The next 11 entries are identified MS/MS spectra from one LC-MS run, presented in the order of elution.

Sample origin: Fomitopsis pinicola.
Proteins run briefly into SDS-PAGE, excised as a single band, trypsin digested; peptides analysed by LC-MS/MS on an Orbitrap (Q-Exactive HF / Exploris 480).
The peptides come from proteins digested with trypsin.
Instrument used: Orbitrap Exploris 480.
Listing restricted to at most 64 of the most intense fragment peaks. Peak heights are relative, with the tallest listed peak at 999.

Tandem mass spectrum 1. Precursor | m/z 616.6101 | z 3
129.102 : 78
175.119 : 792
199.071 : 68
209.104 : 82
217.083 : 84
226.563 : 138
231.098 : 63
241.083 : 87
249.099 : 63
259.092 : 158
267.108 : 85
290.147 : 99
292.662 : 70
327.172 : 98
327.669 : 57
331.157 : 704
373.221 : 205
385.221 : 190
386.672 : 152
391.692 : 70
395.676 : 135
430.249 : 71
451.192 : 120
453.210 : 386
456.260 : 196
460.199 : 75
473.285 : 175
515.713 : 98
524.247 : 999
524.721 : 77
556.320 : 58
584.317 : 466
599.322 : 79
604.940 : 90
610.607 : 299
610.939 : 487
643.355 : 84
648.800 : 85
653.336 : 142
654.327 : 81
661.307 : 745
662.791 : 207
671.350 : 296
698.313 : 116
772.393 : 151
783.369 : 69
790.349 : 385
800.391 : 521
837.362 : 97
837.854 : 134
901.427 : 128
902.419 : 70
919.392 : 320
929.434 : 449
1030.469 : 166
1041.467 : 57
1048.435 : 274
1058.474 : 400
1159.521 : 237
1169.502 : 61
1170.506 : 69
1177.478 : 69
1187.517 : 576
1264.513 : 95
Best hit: RVEAQSEEEEHAYDR
Match confidence: 0.99
Formula: C75H114N24O31 | Theoretical neutral mass: 1846.8082 Da
Fragment matches:
175.119 y1
290.147 y2
453.210 y3
524.247 y4
661.307 y5
331.157 y5^2
790.349 y6
395.676 y6^2
919.392 y7
460.199 y7^2
1048.435 y8
524.721 y8^2
1177.478 y9
1264.513 y10
385.221 b3
456.260 b4
584.317 b5
292.662 b5^2
671.350 b6
800.391 b7
929.434 b8
1058.474 b9
1187.517 b10
662.791 b11^2
698.313 b12^2
837.362 b14^2
386.672 y6-H2O^2
451.192 y7-H2O^2
515.713 y8-H2O^2
837.854 y14-NH3^2
653.336 b6-H2O
654.327 b6-NH3
327.172 b6-H2O^2
783.369 b7-NH3
391.692 b7-H2O^2
1169.502 b10-H2O
556.320 a5
643.355 a6
772.393 a7
1159.521 a10
610.607 parent-H2O^3
610.939 parent-NH3^3
199.071 int. SE-H2O
209.104 int. HA
217.083 int. SE
231.098 int. EE-CO
241.083 int. EE-H2O
249.099 int. EH-H2O
259.092 int. EE
267.108 int. EH
1170.506 b10-H2O+i

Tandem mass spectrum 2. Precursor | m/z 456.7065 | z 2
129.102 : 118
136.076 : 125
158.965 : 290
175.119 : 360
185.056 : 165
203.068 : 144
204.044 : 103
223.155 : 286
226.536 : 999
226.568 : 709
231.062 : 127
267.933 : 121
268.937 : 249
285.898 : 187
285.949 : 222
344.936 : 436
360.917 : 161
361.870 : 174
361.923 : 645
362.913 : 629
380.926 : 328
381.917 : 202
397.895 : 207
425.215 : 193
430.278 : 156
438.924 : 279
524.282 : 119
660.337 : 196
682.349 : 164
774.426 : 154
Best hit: DDGTVSYR
Match confidence: 0.90
Formula: C37H57N11O16 | Theoretical neutral mass: 911.3985 Da
Fragment matches:
175.119 y1
425.215 y3
524.282 y4
682.349 y6
231.062 b2
203.068 a2
136.076 Imm-Y

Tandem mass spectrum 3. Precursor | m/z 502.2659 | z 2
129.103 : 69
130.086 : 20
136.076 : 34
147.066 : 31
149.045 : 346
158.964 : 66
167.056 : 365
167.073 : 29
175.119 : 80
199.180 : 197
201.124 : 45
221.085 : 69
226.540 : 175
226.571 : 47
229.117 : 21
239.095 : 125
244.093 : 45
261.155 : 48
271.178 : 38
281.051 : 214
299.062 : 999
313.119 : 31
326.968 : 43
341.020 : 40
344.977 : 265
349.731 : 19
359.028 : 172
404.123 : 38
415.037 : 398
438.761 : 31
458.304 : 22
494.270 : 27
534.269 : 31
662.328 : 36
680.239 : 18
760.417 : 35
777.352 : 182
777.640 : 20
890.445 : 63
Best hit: IIDQC[+57.0215]LNK
Match confidence: 0.90
Formula: C42H74N12O14S | Theoretical neutral mass: 1002.5168 Da
Fragment matches:
261.155 y2
534.269 y4
662.328 y5
777.352 y6
890.445 y7
129.103 y1-H2O
130.086 y1-NH3
199.180 a2

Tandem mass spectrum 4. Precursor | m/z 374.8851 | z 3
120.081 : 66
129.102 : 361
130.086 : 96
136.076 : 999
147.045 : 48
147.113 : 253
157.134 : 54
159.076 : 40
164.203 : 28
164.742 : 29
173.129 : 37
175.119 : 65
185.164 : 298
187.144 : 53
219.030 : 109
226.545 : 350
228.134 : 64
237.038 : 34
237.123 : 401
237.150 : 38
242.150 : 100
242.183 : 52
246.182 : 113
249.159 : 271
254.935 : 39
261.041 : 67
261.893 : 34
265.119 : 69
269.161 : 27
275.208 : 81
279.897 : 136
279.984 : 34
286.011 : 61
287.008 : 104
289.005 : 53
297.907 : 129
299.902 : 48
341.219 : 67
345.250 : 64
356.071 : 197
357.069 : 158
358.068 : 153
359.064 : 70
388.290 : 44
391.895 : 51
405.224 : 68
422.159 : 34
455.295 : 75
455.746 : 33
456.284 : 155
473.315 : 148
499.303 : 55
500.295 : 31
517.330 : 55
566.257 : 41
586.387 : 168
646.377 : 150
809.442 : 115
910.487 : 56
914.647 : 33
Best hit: VITYEELKK
Match confidence: 0.99
Formula: C52H87N11O16 | Theoretical neutral mass: 1121.6332 Da
Fragment matches:
147.113 y1
275.208 y2
388.290 y3
517.330 y4
646.377 y5
809.442 y6
405.224 y6^2
910.487 y7
455.746 y7^2
129.102 y1-H2O
130.086 y1-NH3
185.164 a2
422.159 int. YEE
136.076 Imm-Y

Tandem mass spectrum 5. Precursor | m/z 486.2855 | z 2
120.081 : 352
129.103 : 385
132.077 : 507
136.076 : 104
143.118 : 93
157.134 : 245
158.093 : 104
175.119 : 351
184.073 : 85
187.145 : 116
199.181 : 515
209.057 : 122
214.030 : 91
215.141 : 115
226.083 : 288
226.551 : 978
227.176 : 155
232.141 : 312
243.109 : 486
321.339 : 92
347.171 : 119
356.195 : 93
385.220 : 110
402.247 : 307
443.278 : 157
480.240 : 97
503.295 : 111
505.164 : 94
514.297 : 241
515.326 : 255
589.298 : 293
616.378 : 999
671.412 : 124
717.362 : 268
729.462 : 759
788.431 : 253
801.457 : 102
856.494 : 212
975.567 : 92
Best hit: NQITLGGLR
Match confidence: 0.99
Formula: C41H74N14O13 | Theoretical neutral mass: 970.5560 Da
Fragment matches:
175.119 y1
402.247 y4
515.326 y5
616.378 y6
729.462 y7
243.109 b2
356.195 b3
158.093 y1-NH3
385.220 y4-NH3
226.083 b2-NH3

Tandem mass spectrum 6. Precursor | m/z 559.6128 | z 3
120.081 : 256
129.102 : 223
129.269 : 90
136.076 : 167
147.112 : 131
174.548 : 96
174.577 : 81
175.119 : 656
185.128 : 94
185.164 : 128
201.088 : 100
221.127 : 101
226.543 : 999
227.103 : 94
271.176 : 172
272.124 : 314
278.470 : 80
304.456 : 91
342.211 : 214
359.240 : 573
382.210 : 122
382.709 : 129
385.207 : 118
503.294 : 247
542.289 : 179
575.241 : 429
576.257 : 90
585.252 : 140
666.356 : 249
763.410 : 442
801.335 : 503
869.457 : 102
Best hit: TRDSDPELPYGALSR
Match confidence: 0.90
Formula: C71H113N21O26 | Theoretical neutral mass: 1675.8166 Da
Fragment matches:
175.119 y1
503.294 y5
666.356 y6
763.410 y7
382.210 y7^2
575.241 b5
801.335 b7
136.076 Imm-Y

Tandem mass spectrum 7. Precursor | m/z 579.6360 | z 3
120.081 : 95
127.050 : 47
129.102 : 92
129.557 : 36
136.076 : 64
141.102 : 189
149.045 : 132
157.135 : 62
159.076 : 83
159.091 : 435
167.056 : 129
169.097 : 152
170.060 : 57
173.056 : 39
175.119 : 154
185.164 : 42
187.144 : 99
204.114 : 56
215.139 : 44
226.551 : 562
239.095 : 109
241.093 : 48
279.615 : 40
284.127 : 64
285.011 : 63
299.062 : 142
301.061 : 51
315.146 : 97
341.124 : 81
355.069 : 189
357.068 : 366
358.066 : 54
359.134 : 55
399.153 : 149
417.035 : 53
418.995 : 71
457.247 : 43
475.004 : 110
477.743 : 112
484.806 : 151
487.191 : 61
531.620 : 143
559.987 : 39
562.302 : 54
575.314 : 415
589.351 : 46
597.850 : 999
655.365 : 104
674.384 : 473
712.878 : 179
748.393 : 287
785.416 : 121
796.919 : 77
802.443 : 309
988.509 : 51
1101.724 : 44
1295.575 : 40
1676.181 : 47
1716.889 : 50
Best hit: GSPADDPEGPVISAIRR
Match confidence: 0.90
Formula: C73H121N23O26 | Theoretical neutral mass: 1735.8853 Da
Fragment matches:
175.119 y1
484.806 y9^2
597.850 y11^2
655.365 y12^2
712.878 y13^2
748.393 y14^2
796.919 y15^2
531.620 y15^3
127.050 b2-H2O
399.153 int. PADD

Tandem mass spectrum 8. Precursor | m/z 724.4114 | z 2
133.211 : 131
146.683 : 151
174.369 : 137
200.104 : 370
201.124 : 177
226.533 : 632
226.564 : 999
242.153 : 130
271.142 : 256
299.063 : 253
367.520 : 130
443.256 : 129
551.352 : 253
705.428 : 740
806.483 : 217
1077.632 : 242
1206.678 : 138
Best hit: AAVESALTPGPPLPK
Match confidence: 0.90
Formula: C66H110N16O20 | Theoretical neutral mass: 1446.8082 Da
Fragment matches:
551.352 y5
705.428 y7
806.483 y8
1077.632 y11
1206.678 y12
242.153 b3

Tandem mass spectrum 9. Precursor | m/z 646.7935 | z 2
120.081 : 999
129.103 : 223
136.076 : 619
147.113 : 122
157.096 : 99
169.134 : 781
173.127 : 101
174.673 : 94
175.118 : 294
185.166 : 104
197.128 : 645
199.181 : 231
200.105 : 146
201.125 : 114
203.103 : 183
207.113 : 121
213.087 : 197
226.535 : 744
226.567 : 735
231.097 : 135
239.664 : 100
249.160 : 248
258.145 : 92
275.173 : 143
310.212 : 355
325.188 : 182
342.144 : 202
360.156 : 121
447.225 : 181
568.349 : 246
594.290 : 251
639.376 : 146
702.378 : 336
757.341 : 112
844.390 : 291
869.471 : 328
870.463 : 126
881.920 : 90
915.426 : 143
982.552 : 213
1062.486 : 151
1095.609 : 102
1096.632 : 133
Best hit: ETFASYFGDQK
Match confidence: 0.99
Formula: C59H81N13O20 | Theoretical neutral mass: 1291.5721 Da
Fragment matches:
147.113 y1
275.173 y2
447.225 y4
594.290 y5
757.341 y6
844.390 y7
915.426 y8
1062.486 y9
231.097 b2
129.103 y1-H2O
258.145 y2-NH3
213.087 b2-H2O
360.156 b3-H2O
203.103 a2
120.081 Imm-F
136.076 Imm-Y

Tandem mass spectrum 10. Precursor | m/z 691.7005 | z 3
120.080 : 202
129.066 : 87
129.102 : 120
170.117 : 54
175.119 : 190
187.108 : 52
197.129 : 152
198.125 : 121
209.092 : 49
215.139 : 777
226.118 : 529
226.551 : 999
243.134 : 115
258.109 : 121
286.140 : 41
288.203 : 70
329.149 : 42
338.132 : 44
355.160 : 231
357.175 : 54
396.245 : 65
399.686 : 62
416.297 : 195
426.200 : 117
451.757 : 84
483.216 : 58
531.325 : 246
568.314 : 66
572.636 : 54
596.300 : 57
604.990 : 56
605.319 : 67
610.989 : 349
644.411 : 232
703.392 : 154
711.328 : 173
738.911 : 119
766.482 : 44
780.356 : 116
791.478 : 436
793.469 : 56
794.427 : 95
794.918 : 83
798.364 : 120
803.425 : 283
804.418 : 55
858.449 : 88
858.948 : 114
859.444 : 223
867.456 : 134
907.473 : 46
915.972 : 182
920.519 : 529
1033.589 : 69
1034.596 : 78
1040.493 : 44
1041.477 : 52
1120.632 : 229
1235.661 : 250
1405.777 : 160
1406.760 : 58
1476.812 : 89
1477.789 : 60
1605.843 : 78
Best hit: EIPQEAGLDSIEFLDKIR
Match confidence: 0.99
Formula: C92H149N23O31 | Theoretical neutral mass: 2072.0790 Da
Fragment matches:
175.119 y1
288.203 y2
416.297 y3
531.325 y4
644.411 y5
791.478 y6
396.245 y6^2
920.519 y7
1033.589 y8
1120.632 y9
1235.661 y10
1405.777 y12
703.392 y12^2
1476.812 y13
738.911 y13^2
1605.843 y14
803.425 y14^2
867.456 y15^2
915.972 y16^2
610.989 y16^3
243.134 b2
1040.493 b10
451.757 y7-H2O^2
794.427 y14-H2O^2
794.918 y14-NH3^2
858.449 y15-H2O^2
858.948 y15-NH3^2
907.473 y16-NH3^2
215.139 a2
129.066 int. AG
198.125 int. PQ-CO
226.118 int. PQ
258.109 int. QE
286.140 int. GLD
355.160 int. PQE
357.175 int. AGLD
426.200 int. PQEA
596.300 int. PQEAGL
120.080 Imm-F
859.444 y15-NH3^2+i
1034.596 y8+i

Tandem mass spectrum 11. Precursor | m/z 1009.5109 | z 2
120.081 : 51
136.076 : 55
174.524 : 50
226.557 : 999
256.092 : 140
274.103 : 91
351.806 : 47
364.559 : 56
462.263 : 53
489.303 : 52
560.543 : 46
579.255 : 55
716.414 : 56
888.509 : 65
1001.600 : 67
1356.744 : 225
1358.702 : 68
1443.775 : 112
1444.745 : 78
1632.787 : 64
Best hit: DTGIGMSPEELTANLGTLAK
Match confidence: 0.90
Formula: C85H144N22O32S | Theoretical neutral mass: 2017.0038 Da
Fragment matches:
489.303 y5
888.509 y9
1001.600 y10
1356.744 y13
1443.775 y14
274.103 b3
256.092 b3-H2O